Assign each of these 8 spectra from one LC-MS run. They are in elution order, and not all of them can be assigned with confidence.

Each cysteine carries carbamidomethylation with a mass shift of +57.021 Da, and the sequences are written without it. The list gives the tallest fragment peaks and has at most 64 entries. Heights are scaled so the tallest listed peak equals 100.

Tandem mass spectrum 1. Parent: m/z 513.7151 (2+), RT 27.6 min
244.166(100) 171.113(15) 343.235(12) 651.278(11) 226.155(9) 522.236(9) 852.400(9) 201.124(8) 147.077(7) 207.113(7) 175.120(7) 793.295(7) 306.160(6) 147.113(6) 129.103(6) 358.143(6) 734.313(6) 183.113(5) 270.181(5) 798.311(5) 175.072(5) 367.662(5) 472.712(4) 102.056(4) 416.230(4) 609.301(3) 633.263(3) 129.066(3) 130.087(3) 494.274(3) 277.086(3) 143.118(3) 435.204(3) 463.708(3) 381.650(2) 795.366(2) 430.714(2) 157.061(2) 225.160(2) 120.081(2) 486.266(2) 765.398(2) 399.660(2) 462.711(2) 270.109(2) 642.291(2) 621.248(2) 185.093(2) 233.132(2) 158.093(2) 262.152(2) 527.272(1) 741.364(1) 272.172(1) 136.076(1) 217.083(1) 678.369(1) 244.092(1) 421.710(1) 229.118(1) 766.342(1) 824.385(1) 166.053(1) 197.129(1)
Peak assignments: y1 +R = 175.12, y2 +M = 306.16, y3 +E = 435.20, y4 +S = 522.24, y5 +E = 651.28, y6 +M(ox) = 798.31, y6++ = 399.66, b2 +EV = 229.12, y1-NH3 = 158.09, y5-H2O = 633.26, y6-CH4SO = 734.31, y6-CH4SO++ = 367.66, b3-H2O = 358.14, a1 = 102.06, a2 = 201.12
Rank 1: EVM(ox)ESEMR - 95%
PTMs: oxidation on M3
Formula: C39H67N11O17S2
Precursor error: -0.1 ppm
Bonds covered: 6 of 7
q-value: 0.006

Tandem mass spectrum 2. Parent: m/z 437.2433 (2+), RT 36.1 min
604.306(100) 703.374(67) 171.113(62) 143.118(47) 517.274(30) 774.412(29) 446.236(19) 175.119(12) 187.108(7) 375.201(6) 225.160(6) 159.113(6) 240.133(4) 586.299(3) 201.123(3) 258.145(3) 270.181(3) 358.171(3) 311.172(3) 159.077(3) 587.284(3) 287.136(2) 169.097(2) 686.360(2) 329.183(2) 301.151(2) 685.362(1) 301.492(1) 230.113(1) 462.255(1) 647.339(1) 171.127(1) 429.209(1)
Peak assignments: y1 +R = 175.12, y3 +AE = 375.20, y4 +A = 446.24, y5 +A = 517.27, y6 +S = 604.31, y7 +V = 703.37, y8 +A = 774.41, b2 +VA = 171.11, b3 +V = 270.18, y2-NH3 = 287.14, y3-NH3 = 358.17, y4-NH3 = 429.21, y6-H2O = 586.30, y6-NH3 = 587.28, y7-H2O = 685.36, a2 = 143.12, internal-SA = 159.08, internal-VS-CO = 159.11, internal-VS-H2O = 169.10, internal-VS = 187.11, internal-SAA = 230.11, internal-AVS-H2O = 240.13, internal-AVS = 258.15, internal-SAAA = 301.15, internal-AVSA = 329.18
Rank 1: VAVSAAAER - 99%
PTMs: none
Formula: C36H64N12O13
Precursor error: +0.5 ppm
Bonds covered: 7 of 8
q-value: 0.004

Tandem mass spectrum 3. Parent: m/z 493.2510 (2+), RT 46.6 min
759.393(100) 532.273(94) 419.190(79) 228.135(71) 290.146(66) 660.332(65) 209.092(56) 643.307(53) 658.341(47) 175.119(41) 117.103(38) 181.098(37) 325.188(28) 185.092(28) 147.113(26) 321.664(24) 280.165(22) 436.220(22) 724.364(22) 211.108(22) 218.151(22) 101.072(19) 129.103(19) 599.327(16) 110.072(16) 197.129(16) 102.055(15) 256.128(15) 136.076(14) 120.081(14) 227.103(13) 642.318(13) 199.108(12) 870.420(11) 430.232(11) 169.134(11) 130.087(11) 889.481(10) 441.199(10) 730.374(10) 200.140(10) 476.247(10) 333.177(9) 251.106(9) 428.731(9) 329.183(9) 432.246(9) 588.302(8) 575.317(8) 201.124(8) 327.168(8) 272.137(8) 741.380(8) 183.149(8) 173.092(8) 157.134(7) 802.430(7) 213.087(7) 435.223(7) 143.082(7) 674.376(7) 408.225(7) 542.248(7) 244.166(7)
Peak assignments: none
Rank 1: unknown

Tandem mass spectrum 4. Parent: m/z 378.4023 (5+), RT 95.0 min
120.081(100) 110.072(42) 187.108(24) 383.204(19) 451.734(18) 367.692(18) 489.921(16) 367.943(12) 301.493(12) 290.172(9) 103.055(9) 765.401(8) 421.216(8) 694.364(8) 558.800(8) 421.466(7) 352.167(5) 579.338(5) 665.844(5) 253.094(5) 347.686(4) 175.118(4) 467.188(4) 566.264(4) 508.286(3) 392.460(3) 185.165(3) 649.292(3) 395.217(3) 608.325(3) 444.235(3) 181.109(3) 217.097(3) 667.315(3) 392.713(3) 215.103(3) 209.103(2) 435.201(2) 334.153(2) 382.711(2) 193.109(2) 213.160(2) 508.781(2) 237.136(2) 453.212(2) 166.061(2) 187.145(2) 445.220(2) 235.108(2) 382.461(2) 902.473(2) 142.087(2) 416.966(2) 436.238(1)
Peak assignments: none
Rank 1: no confident match

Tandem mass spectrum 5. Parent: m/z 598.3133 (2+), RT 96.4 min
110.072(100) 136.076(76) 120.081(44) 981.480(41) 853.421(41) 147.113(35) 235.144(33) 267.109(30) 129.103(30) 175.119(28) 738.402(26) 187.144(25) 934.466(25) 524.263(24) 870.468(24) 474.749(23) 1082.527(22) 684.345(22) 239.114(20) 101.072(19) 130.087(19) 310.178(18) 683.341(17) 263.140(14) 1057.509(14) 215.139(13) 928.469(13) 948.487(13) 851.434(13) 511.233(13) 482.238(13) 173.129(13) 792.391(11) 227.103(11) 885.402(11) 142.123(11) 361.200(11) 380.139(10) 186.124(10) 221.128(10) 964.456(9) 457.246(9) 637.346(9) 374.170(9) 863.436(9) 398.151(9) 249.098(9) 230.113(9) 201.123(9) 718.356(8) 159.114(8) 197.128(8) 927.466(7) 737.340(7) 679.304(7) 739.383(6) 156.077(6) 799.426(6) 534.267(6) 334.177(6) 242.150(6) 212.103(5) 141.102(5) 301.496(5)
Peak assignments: y1 +R = 175.12, y2 +W = 361.20, y3 +Y = 524.26, y4 +L = 637.35, y6 +DT = 853.42, y7 +Q = 981.48, y8 +T = 1082.53, b2 +IT = 215.14, y7-NH3 = 964.46, y7-H2O++ = 482.24, b2-H2O = 197.13, a2 = 187.14, Imm-Q = 101.07, Imm-Y = 136.08
Rank 1: ITQDTLYWR - 90%
PTMs: none
Formula: C55H82N14O16
Precursor error: +7.3 ppm
Bonds covered: 7 of 8
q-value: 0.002
From protein: U3 small nucleolar RNA-associated protein 15 homolog (UTP15, Q5F3D7)
Looks chimeric with: HEMLPEFYK (2+), giving y1 = 147.11, b2 = 267.11, y2 = 310.18, b3 = 398.15, y3 = 457.25, b4 = 511.23, y5 = 683.34, y7 = 927.47

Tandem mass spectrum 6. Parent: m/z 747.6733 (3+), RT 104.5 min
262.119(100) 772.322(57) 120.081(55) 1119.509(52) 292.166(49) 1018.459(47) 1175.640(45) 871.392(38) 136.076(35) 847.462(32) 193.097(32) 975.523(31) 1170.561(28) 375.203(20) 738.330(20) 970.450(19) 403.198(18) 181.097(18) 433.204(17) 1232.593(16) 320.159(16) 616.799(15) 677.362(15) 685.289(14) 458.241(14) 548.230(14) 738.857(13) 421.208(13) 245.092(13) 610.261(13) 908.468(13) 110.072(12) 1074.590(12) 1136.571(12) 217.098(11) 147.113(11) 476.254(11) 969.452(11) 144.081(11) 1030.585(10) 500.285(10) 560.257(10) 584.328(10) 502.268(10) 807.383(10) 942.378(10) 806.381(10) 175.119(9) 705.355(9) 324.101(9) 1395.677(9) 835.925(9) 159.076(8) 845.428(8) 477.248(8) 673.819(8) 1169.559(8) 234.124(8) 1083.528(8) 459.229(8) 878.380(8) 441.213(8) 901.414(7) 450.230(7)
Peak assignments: y1 +R = 175.12, y4 +TSS = 450.23, y5 +C = 610.26, y6 +Q = 738.33, y8 +GM(ox) = 942.38, b7 = 908.47, b9 +ID = 1136.57, y4-NH3 = 433.20, y8-CH4SO = 878.38, b8-H2O++ = 502.27, b13-H2O++ = 807.38, Imm-H = 110.07, Imm-Y = 136.08
Rank 1: LLTHWEQIDYGM(ox)QCTSSR - 90%
PTMs: oxidation on M12
Formula: C95H145N27O32S2
Precursor error: -0.4 ppm
Bonds covered: 7 of 17
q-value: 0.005
From protein: ORM1-like protein 2 (ORMDL2, Q5ZIU0)
Looks chimeric with: FNLTFVSHDGNDK (2+), giving y1 = 147.11, b2 = 262.12, b3 = 375.20, b4 = 476.25, y5 = 548.23, y6 = 685.29, y7 = 772.32, y8 = 871.39, y9 = 1018.46, y10 = 1119.51, y11 = 1232.59

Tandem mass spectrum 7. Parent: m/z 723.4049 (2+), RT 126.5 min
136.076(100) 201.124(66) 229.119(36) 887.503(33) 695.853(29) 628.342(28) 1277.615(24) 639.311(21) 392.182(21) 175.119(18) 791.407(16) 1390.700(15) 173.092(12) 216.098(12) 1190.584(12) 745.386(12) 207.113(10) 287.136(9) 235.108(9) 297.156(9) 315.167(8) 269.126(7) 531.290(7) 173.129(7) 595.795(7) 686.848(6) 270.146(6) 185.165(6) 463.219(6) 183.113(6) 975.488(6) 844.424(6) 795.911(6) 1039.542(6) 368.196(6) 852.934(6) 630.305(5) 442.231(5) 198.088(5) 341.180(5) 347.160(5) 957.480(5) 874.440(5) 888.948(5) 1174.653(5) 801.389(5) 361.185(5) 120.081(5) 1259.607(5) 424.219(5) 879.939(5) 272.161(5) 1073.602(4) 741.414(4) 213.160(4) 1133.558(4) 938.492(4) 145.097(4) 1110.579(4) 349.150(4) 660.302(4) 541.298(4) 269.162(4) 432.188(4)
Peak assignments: y9 = 887.50, y11 +SV = 1073.60, y12 +T = 1174.65, b2 +TA = 173.09, b3 +V = 272.16, b9 = 874.44, b5-H2O = 442.23, b6-H2O = 541.30, a2 = 145.10
Rank 1: TAVTSVPSMGVGLVK - 80%

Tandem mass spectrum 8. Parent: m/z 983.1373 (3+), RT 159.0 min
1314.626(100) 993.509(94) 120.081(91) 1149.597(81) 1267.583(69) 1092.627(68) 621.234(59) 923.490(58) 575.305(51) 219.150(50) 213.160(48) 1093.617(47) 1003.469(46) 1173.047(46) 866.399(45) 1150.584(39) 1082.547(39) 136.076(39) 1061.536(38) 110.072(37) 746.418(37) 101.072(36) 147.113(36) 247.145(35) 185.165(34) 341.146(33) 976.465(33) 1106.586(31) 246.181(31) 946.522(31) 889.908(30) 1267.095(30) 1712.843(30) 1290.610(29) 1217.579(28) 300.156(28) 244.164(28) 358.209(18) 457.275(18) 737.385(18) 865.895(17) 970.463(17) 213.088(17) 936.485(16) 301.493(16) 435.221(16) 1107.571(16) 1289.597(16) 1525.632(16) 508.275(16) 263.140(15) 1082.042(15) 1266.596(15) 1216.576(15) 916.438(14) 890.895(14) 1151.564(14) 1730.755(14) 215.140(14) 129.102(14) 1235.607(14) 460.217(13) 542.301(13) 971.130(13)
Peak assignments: y1 +K = 147.11, y4 +FFT = 542.30, y8 = 916.44, y9 +S = 1003.47, y11 +DV = 1217.58, y12 +P = 1314.63, b9 = 1061.54, y1-H2O = 129.10, y4-NH3++ = 263.14, internal-QPD = 341.15, Imm-Q = 101.07, Imm-F = 120.08, Imm-Y = 136.08
Rank 1: VALQQTYAWTNDNQPDVSDTSAFFTK - 90%
PTMs: none
Formula: C131H191N33O45
Precursor error: +7.8 ppm
Bonds covered: 7 of 25
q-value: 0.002
From protein: Fanconi anemia group J protein homolog (BRIP1, Q3YK19)

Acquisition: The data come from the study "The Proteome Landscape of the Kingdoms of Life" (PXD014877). Automated in-StageTip (PreOmics iST) lysis, reduction and alkylation at 95 °C, trypsin/LysC digestion; eukaryotic peptides fractionated into 8 high-pH reversed-phase fractions; nanoLC on uPAC micropillar columns, label-free DDA on Q Exactive HF-X. Recorded for this sample: organism: Gallus gallus; fraction: high-pH fraction 7. For digestion, trypsin was used. Frag. method: HCD.